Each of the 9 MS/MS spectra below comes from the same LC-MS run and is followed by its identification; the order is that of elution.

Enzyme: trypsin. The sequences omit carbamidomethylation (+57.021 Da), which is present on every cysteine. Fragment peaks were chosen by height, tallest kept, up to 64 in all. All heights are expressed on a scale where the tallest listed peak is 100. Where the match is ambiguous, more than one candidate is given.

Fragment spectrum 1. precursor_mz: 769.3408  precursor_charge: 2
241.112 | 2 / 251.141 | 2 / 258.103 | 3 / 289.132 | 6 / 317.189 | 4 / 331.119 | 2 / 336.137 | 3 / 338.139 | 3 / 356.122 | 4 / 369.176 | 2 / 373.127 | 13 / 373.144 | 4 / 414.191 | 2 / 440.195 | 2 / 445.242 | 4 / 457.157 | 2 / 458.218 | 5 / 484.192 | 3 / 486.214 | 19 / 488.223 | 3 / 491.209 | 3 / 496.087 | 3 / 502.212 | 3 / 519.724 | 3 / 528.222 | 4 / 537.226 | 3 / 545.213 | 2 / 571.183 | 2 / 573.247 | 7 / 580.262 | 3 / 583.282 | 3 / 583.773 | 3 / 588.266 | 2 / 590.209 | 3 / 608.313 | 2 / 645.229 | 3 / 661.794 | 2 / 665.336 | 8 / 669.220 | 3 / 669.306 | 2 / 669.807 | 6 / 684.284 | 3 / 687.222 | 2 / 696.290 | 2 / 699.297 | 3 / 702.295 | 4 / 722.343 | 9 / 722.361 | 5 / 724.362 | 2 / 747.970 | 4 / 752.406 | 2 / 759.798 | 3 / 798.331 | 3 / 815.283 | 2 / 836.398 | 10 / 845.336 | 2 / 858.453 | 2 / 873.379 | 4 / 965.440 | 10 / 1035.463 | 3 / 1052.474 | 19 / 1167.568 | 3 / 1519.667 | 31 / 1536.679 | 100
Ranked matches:
  AEGDLSENGGYQAAR (confidence 99%)
Cleavages seen: 9 of 14
Residues the ladder does not order: A1-E2, G3-D4, Y11-Q12, A13-R15
Ions assigned: 317.189 y3, 608.313 y5, 665.336 y6, 722.361 y7, 836.398 y8, 965.440 y9, 1052.474 y10, 583.282 y11++, 669.306 y13++, 486.214 b5, 573.247 b6, 702.295 b7, 684.284 b7-H2O, 798.331 b8-H2O

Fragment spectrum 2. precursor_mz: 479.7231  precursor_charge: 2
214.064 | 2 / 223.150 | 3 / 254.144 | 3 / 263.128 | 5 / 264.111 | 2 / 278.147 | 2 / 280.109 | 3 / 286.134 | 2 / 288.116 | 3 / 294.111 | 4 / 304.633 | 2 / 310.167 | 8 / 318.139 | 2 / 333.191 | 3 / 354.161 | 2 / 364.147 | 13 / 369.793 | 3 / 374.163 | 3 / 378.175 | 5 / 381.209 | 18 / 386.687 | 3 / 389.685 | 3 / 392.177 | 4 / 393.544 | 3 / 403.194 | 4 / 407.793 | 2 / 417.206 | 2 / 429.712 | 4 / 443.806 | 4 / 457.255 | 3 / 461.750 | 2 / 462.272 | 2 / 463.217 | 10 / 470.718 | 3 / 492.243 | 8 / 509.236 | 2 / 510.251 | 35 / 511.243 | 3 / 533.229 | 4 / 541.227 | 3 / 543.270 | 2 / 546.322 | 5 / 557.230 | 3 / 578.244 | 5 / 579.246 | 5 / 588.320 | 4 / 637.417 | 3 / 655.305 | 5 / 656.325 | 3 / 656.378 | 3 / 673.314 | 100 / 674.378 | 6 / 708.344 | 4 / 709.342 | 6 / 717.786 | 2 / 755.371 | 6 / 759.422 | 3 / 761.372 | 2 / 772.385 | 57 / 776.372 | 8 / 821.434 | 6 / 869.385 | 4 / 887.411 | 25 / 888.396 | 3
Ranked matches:
  ADVYEAYK (confidence 99%)
Cleavages seen: 5 of 7
Residues the ladder does not order: A6-K8
Ions assigned: 381.209 y3, 510.251 y4, 673.314 y5, 772.385 y6, 386.687 y6++, 887.411 y7, 286.134 b3, 578.244 b5, 492.243 y4-H2O, 655.305 y5-H2O, 755.371 y6-NH3, 378.175 y6-NH3++, 869.385 y7-H2O, 470.718 p-H2O++, 364.147 int. YEA, 392.177 int. VYE, 463.217 int. VYEA

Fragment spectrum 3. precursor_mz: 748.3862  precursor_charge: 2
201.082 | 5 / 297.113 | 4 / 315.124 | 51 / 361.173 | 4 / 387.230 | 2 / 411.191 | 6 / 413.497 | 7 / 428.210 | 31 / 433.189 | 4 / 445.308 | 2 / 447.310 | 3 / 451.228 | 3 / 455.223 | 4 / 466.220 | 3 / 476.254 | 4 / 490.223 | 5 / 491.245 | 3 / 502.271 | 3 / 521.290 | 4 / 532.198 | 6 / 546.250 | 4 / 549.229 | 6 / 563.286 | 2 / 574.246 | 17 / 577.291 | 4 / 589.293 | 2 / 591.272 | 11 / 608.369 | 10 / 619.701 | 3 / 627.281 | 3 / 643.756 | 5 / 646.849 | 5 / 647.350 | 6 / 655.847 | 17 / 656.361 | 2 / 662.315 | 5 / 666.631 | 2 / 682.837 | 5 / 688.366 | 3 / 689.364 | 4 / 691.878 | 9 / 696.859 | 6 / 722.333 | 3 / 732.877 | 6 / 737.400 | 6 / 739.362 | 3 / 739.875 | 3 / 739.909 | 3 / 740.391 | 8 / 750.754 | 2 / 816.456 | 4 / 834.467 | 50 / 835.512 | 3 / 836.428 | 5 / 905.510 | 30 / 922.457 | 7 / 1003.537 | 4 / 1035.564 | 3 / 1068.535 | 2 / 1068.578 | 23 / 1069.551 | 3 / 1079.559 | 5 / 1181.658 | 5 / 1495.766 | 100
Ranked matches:
  NAEIYAPEYLGKK (confidence 99%)
Cleavages seen: 8 of 12
Residues the ladder does not order: N1-A2, L10-K13
Ions assigned: 445.308 y4, 608.369 y5, 737.400 y6, 834.467 y7, 905.510 y8, 1068.578 y9, 1181.658 y10, 655.847 y11++, 315.124 b3, 428.210 b4, 591.272 b5, 662.315 b6, 816.456 y7-H2O, 646.849 y11-H2O++, 647.350 y11-NH3++, 297.113 b3-H2O, 411.191 b4-NH3, 574.246 b5-NH3, 739.875 p-NH3++, 1495.766 p, 688.366 int. PEYLGK

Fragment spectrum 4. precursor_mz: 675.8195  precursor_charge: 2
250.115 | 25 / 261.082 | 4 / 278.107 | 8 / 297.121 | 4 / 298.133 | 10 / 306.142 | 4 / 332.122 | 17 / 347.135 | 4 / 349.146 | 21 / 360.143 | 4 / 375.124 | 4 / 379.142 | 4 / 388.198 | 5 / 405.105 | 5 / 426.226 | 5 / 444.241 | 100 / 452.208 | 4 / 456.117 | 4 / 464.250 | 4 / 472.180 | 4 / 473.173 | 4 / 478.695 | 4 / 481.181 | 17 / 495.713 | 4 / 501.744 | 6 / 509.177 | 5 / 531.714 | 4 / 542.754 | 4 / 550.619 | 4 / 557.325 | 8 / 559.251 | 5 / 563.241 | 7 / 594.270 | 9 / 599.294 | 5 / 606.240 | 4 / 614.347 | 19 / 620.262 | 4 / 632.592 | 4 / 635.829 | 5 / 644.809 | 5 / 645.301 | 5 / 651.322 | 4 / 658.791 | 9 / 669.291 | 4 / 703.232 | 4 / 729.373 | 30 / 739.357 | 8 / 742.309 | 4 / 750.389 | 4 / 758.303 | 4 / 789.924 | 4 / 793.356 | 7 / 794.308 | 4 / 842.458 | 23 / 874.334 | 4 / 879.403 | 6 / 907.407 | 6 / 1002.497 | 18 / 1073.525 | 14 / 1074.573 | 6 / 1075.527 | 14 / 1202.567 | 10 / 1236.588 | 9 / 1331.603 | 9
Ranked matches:
  NYACLDGIPEAK (confidence 99%)
Cleavages seen: 8 of 11
Residues the ladder does not order: P9-K12
Ions assigned: 444.241 y4, 557.325 y5, 614.347 y6, 729.373 y7, 842.458 y8, 1002.497 y9, 501.744 y9++, 1073.525 y10, 1236.588 y11, 278.107 b2, 349.146 b3, 509.177 b4, 794.308 b7, 907.407 b8, 426.226 y4-H2O, 261.082 b2-NH3, 332.122 b3-NH3, 250.115 a2, 481.181 a4, 879.403 a8

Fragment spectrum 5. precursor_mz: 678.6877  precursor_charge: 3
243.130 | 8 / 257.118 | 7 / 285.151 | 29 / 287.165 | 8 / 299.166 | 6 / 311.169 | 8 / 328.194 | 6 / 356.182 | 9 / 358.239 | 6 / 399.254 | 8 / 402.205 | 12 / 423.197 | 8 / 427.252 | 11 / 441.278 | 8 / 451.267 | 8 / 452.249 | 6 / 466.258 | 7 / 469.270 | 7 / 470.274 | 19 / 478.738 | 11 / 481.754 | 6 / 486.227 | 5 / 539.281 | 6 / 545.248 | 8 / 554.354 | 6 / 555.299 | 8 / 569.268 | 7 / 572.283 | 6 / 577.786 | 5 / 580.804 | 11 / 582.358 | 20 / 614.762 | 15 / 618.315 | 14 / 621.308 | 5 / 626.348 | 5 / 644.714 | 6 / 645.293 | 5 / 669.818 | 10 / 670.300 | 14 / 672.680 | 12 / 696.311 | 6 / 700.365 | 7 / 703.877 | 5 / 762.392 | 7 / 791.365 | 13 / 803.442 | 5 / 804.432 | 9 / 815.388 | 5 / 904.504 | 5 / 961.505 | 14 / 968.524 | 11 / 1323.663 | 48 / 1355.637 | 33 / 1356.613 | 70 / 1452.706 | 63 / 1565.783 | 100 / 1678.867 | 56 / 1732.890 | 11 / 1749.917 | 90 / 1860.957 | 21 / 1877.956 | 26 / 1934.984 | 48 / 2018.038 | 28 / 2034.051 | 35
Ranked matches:
  VGQALLEYAQGTGKWDAVK (confidence 99%)
Cleavages seen: 11 of 18
Residues the ladder does not order: A9-Q10, G11-T12, G13-K14, W15-K19
Ions assigned: 618.315 y5, 803.442 y7, 961.505 y9, 580.804 y11++, 1323.663 y12, 1452.706 y13, 1565.783 y14, 1678.867 y15, 1749.917 y16, 1877.956 y17, 1934.984 y18, 285.151 b3, 469.270 b5, 582.358 b6, 572.283 y11-NH3++, 1732.890 y16-NH3, 1860.957 y17-NH3, 451.267 b5-H2O, 452.249 b5-NH3, 700.365 b14-NH3++, 441.278 a5, 672.680 p-H2O+++, 2034.051 p, 427.252 int. ALLE

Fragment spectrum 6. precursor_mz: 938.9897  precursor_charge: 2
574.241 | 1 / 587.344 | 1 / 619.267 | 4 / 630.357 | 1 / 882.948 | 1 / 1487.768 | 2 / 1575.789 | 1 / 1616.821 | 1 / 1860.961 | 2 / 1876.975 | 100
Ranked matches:
  IFENDPFAKLDQVGVGK (confidence 90%)
Cleavages seen: 4 of 16
Residues the ladder does not order: I1-F2, N4-D5, P6-D11, Q12-K17
Ions assigned: 587.344 y6, 1487.768 y14, 1616.821 y15, 619.267 b5, 1876.975 p

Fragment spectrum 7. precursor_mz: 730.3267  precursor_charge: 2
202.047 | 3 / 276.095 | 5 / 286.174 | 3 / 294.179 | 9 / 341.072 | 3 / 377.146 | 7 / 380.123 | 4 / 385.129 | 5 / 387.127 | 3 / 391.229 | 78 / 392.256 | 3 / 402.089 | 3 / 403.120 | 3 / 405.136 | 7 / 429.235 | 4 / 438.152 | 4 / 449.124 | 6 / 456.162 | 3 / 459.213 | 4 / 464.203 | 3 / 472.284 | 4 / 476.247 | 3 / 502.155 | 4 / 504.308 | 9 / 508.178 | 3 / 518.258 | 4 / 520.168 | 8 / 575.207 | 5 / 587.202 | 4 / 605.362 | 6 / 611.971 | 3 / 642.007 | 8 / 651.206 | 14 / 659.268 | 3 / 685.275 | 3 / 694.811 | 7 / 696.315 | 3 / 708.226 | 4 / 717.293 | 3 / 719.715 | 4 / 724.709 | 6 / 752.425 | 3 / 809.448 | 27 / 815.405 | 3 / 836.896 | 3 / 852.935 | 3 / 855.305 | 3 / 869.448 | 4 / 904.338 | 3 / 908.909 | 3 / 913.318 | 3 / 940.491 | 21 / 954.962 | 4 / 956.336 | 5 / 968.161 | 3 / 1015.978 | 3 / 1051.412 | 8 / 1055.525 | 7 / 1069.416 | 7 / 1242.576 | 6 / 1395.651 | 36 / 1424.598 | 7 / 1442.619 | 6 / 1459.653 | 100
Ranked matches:
  SMADDMGFTLPFK (confidence 99%)
Cleavages seen: 8 of 12
Residues the ladder does not order: S1-D4, F12-K13
Ions assigned: 294.179 y2, 391.229 y3, 504.308 y4, 605.362 y5, 752.425 y6, 809.448 y7, 940.491 y8, 1055.525 y9, 405.136 b4, 520.168 b5, 651.206 b6, 708.226 b7, 855.305 b8, 956.336 b9, 1069.416 b10, 387.127 b4-H2O, 502.155 b5-H2O, 1051.412 b10-H2O, 377.146 a4, 1459.653 p

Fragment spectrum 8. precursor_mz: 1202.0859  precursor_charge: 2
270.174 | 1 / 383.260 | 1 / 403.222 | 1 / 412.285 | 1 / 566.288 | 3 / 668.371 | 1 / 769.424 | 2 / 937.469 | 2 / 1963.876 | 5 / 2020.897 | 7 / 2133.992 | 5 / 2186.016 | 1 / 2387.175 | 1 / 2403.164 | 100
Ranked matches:
  IGVIGPMTGDYAQYGTNVYNAAK (confidence 90%)
Cleavages seen: 9 of 22
Residues the ladder does not order: I1-V3, P6-M7, G9-Y14, G15-V18, N20-A21, A22-K23
Ions assigned: 403.222 y4, 566.288 y5, 937.469 y9, 1963.876 y18, 2020.897 y19, 2133.992 y20, 383.260 b4, 668.371 b7, 769.424 b8, 2186.016 b21, 2403.164 p

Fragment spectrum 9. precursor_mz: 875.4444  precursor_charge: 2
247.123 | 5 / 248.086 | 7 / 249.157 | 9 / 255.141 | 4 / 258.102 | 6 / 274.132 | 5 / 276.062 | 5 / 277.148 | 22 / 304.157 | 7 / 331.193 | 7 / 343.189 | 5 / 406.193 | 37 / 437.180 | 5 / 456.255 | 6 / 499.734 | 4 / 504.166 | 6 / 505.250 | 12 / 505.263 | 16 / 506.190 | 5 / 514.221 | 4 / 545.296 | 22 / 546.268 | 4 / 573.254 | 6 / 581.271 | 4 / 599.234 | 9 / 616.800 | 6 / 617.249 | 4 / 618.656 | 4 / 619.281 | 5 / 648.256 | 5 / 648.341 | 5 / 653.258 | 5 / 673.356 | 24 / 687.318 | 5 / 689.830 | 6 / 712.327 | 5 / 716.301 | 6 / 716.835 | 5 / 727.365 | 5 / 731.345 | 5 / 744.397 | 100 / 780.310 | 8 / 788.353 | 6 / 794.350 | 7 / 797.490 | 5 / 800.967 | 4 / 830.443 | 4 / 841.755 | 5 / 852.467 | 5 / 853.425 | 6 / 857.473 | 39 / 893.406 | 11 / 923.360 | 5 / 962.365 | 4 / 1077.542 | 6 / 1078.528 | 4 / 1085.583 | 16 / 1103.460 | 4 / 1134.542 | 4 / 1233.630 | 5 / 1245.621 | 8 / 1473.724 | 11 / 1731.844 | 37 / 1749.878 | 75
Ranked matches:
  LYEVCDILAQQLER (confidence 99%)
Cleavages seen: 10 of 13
Residues the ladder does not order: L1-Y2, Q11-L12, E13-R14
Ions assigned: 304.157 y2, 545.296 y4, 673.356 y5, 744.397 y6, 857.473 y7, 1085.583 y9, 1245.621 y10, 1473.724 y12, 277.148 b2, 406.193 b3, 505.263 b4, 780.310 b6, 893.406 b7, 1077.542 b9, 727.365 y6-NH3, 249.157 a2, 276.062 int. CD